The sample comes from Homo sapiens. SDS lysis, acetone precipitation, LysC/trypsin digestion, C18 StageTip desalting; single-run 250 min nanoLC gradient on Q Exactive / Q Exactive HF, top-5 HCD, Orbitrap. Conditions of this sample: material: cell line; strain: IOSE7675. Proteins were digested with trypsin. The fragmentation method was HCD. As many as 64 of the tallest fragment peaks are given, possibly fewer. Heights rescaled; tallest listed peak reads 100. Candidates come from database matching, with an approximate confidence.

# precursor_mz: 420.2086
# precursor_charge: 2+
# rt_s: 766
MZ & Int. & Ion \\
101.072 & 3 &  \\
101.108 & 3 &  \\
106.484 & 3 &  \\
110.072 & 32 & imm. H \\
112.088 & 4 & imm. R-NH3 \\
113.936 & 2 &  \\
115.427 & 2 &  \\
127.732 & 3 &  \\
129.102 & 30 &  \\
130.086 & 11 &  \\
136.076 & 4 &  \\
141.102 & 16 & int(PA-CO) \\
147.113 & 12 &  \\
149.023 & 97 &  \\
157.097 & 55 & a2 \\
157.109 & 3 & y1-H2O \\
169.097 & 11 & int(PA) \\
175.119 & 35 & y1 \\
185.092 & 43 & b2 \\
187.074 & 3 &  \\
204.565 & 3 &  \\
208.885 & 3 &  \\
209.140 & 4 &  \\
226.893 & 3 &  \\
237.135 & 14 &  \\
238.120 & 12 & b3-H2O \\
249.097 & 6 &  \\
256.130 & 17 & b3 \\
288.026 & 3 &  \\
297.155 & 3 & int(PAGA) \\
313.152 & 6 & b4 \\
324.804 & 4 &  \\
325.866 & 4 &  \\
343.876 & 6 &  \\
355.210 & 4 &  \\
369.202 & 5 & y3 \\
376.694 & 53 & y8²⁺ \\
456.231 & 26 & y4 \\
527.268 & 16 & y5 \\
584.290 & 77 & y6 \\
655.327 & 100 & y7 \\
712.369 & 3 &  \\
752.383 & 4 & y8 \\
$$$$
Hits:
* SPAGASGHR [confident]
Monoisotopic mass: 838.4046 Da
Error: -2.3 ppm
Organism: Homo sapiens
Observed mass: 838.403 Da
Order not fixed by the main ion series: G7-H8